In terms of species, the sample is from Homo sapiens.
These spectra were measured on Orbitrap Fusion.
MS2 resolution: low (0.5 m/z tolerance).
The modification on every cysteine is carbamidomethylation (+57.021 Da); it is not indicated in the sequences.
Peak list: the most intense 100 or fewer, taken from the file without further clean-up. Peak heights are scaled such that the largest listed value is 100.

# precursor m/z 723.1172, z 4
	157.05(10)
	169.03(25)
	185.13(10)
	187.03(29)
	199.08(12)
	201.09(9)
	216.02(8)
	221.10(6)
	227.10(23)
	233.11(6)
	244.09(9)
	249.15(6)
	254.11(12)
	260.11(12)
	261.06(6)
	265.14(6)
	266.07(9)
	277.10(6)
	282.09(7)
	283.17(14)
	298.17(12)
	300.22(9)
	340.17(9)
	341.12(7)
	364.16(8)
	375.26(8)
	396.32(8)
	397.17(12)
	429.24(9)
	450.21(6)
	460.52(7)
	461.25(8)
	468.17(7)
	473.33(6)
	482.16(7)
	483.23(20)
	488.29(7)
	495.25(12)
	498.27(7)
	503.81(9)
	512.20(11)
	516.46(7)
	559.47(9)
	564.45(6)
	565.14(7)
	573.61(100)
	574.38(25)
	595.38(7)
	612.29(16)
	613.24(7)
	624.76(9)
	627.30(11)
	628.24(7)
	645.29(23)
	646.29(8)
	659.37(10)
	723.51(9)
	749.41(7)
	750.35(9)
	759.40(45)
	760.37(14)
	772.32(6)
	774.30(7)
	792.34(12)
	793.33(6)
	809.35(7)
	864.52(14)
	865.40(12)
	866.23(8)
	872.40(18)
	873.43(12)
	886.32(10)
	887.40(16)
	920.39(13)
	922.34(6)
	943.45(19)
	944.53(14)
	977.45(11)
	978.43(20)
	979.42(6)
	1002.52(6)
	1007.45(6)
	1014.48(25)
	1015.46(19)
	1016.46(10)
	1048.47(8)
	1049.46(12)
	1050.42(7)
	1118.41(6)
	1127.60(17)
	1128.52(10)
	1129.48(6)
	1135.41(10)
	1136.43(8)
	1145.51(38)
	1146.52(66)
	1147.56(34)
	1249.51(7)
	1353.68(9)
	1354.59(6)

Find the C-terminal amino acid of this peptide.
Residue: lysine (K).

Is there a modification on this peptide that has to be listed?
Yes. To be listed: a heavy SILAC label on K26.

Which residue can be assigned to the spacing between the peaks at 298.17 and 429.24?
The observed gap, 131.07, agrees with the residue mass of methionine (M), 131.04.

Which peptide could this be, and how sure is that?
* SPLMSEFQSQISSNPELAAIFESIQK(+8), probability 0.99

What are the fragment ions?
y2 (283.17) | y3 (396.32) | y4 (483.23) | y5 (612.29) | y6 (759.40) | y7 (872.40) | y8 (943.45) | y9 (1014.48) | y10 (1127.60) | y10^2+ (564.45) | y12 (1353.68) | y19^2+ (1049.46) | b2 (185.13) | b3 (298.17) | b4 (429.24) | b6 (645.29) | b7 (792.34) | b8 (920.39) | b9 (1007.45) | b10 (1135.41) | y2-H2O (265.14) | y2-NH3 (266.07) | b5-H2O (498.27) | b6-H2O (627.30) | b7-H2O (774.30) | b10-NH3 (1118.41) | a2 (157.05) | y5 M+1 (613.24) | b6 M+1 (646.29) | y6 M+1 (760.37) | b7 M+1 (793.33) | y7 M+1 (873.43) | y8 M+1 (944.53) | y9 M+1 (1015.46) | y10 M+1 (1128.52) | b10 M+1 (1136.43) | y12 M+1 (1354.59)

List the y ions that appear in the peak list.
y2, y3, y4, y5, y6, y7, y8, y9, y10, y12 and y19.

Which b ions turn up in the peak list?
b2, b3, b4, b6, b7, b8, b9 and b10.